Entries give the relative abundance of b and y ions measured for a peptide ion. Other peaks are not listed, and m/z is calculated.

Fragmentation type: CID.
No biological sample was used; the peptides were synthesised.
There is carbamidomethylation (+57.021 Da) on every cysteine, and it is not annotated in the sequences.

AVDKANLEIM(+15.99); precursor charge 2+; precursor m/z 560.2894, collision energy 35
166.053, 29.0 [y1]
171.113, 4.0 [b2]
279.137, 80.0 [y2]
286.140, 3.0 [b3]
408.180, 36.0 [y3]
414.235, 8.0 [b4]
421.224, 3.0 [b8²⁺]
475.237, 3.0 [y8²⁺]
477.766, 6.0 [b9²⁺]
485.272, 17.0 [b5]
521.264, 37.0 [y4]
524.771, 3.0 [y9²⁺]
599.315, 33.0 [b6]
635.307, 15.0 [y5]
706.344, 8.0 [y6]
712.399, 79.0 [b7]
834.439, 4.0 [y7]
841.441, 100.0 [b8]
949.466, 32.0 [y8]
954.525, 97.0 [b9]

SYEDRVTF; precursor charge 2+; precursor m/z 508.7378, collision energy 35
166.086, 23.0 [y1]
251.103, 33.0 [b2]
267.134, 30.0 [y2]
366.202, 3.0 [y3]
375.674, 1.0 [b6²⁺]
380.145, 8.0 [b3]
383.690, 2.0 [y6²⁺]
426.198, 19.0 [b7²⁺]
465.222, 8.0 [y7²⁺]
495.172, 3.0 [b4]
522.303, 4.0 [y4]
637.330, 26.0 [y5]
651.273, 8.0 [b5]
750.342, 45.0 [b6]
766.373, 100.0 [y6]
851.389, 62.0 [b7]

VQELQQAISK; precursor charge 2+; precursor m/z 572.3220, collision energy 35
228.134, 32.0 [b2]
234.145, 21.0 [y2]
347.229, 9.0 [y3]
357.177, 25.0 [b3]
394.237, 2.0 [y7²⁺]
418.266, 11.0 [y4]
458.759, 3.0 [y8²⁺]
470.261, 11.0 [b4]
522.788, 15.0 [y9²⁺]
546.325, 18.0 [y5]
598.320, 5.0 [b5]
674.383, 26.0 [y6]
726.378, 5.0 [b6]
787.467, 29.0 [y7]
797.415, 7.0 [b7]
910.499, 26.0 [b8]
916.510, 100.0 [y8]
997.531, 7.0 [b9]

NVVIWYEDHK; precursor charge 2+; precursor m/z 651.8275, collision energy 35
214.119, 16.0 [b2]
284.172, 9.0 [y2]
313.187, 50.0 [b3]
399.199, 6.0 [y3]
426.271, 14.0 [b4]
439.196, 4.0 [y6²⁺]
495.738, 5.0 [y7²⁺]
528.241, 10.0 [y4]
545.272, 72.0 [y8²⁺]
594.806, 6.0 [y9²⁺]
612.350, 9.0 [b5]
691.305, 36.0 [y5]
775.414, 4.0 [b6]
877.384, 100.0 [y6]
904.456, 3.0 [b7]
990.468, 91.0 [y7]
1019.483, 4.0 [b8]
1089.536, 70.0 [y8]
1156.542, 5.0 [b9]

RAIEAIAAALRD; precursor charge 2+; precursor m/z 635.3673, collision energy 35
290.146, 4.0 [y2]
327.700, 1.0 [b6²⁺]
341.230, 3.0 [b3]
363.219, 6.0 [b7²⁺]
365.216, 1.0 [y7²⁺]
398.737, 7.0 [b8²⁺]
403.230, 5.0 [y3]
434.256, 3.0 [b9²⁺]
470.272, 17.0 [b4]
474.267, 6.0 [y4]
490.798, 5.0 [b10²⁺]
521.798, 5.0 [y10²⁺]
541.309, 10.0 [b5]
545.304, 8.0 [y5]
557.317, 4.0 [y11²⁺]
568.849, 100.0 [b11²⁺]
616.341, 26.0 [y6]
654.393, 9.0 [b6]
725.430, 13.0 [b7]
729.425, 8.0 [y7]
796.468, 18.0 [b8]
800.462, 26.0 [y8]
867.505, 27.0 [b9]
929.505, 5.0 [y9]
980.589, 17.0 [b10]
1042.589, 12.0 [y10]
1113.626, 14.0 [y11]
1136.690, 1.0 [b11]

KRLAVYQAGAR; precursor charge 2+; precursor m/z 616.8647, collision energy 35
175.119, 2.0 [y1]
246.156, 3.0 [y2]
251.640, 3.0 [y5²⁺]
285.203, 21.0 [b2]
303.178, 9.0 [y3]
333.172, 4.0 [y6²⁺]
366.232, 2.0 [b6²⁺]
374.215, 17.0 [y4]
398.287, 8.0 [b3]
430.261, 14.0 [b7²⁺]
465.780, 8.0 [b8²⁺]
469.325, 10.0 [b4]
474.767, 3.0 [y9²⁺]
494.290, 28.0 [b9²⁺]
502.273, 18.0 [y5]
529.809, 16.0 [b10²⁺]
552.817, 50.0 [y10²⁺]
568.393, 74.0 [b5]
665.337, 23.0 [y6]
731.456, 10.0 [b6]
764.405, 18.0 [y7]
835.442, 42.0 [y8]
859.515, 15.0 [b7]
930.552, 11.0 [b8]
948.526, 100.0 [y9]
987.573, 10.0 [b9]
1058.611, 37.0 [b10]

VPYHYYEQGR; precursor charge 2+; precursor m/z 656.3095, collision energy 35
360.192, 13.0 [b3]
476.714, 45.0 [b7²⁺]
489.242, 7.0 [y4]
497.251, 9.0 [b4]
540.743, 5.0 [b8²⁺]
558.249, 23.0 [y8²⁺]
606.775, 100.0 [y9²⁺]
652.305, 10.0 [y5]
660.314, 1.0 [b5]
815.368, 51.0 [y6]
823.377, 4.0 [b6]
952.427, 36.0 [y7]
1080.479, 2.0 [b8]
1115.490, 18.0 [y8]
1137.500, 2.0 [b9]
1212.543, 2.0 [y9]

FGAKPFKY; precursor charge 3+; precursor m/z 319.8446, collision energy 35
182.081, 3.0 [y1]
205.097, 4.0 [b2]
277.652, 6.0 [y4²⁺]
310.176, 2.0 [y2]
377.218, 11.0 [y6²⁺]
388.726, 1.0 [b7²⁺]
405.729, 100.0 [y7²⁺]
501.282, 1.0 [b5]
554.297, 6.0 [y4]

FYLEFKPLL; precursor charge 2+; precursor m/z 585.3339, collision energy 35
245.186, 2.0 [y2]
311.139, 48.0 [b2]
342.239, 10.0 [y3]
424.223, 18.0 [b3]
430.268, 9.0 [y7²⁺]
463.245, 1.0 [b7²⁺]
470.334, 15.0 [y4]
511.800, 3.0 [y8²⁺]
519.787, 10.0 [b8²⁺]
553.266, 22.0 [b4]
617.402, 38.0 [y5]
700.334, 12.0 [b5]
746.445, 42.0 [y6]
828.429, 6.0 [b6]
859.529, 100.0 [y7]
925.482, 2.0 [b7]
1022.592, 2.0 [y8]
1038.566, 8.0 [b8]

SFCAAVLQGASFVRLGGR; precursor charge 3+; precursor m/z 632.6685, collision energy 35
235.108, 5.0 [b2]
395.138, 5.0 [b3]
402.246, 4.0 [y4]
446.262, 5.0 [y8²⁺]
466.175, 3.0 [b4]
481.780, 2.0 [y9²⁺]
510.291, 18.0 [y10²⁺]
537.213, 7.0 [b5]
558.347, 2.0 [y5]
574.320, 19.0 [y11²⁺]
680.396, 31.0 [y13²⁺]
715.915, 38.0 [y14²⁺]
747.880, 2.0 [b14²⁺]
749.365, 5.0 [b7]
751.434, 55.0 [y15²⁺]
804.484, 2.0 [y7]
831.449, 100.0 [y16²⁺]
832.932, 5.0 [b16²⁺]
861.443, 1.0 [b17²⁺]
877.424, 4.0 [b8]
891.516, 2.0 [y8]
904.983, 1.0 [y17²⁺]
1005.482, 2.0 [b10]

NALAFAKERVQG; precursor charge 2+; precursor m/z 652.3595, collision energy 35
186.087, 4.0 [b2]
204.098, 2.0 [y2]
299.171, 41.0 [b3]
303.166, 2.0 [y3]
358.706, 2.0 [y6²⁺]
370.208, 24.0 [b4]
394.225, 4.0 [y7²⁺]
459.267, 24.0 [y4]
467.759, 16.0 [y8²⁺]
501.280, 22.0 [b9²⁺]
503.277, 24.0 [y9²⁺]
517.277, 10.0 [b5]
550.814, 22.0 [b10²⁺]
559.819, 54.0 [y10²⁺]
588.310, 64.0 [y5]
595.338, 17.0 [y11²⁺]
614.844, 21.0 [b11²⁺]
716.409, 59.0 [b7]
787.442, 74.0 [y7]
845.452, 15.0 [b8]
934.510, 100.0 [y8]
1001.553, 7.0 [b9]
1005.548, 70.0 [y9]
1100.621, 18.0 [b10]
1118.632, 11.0 [y10]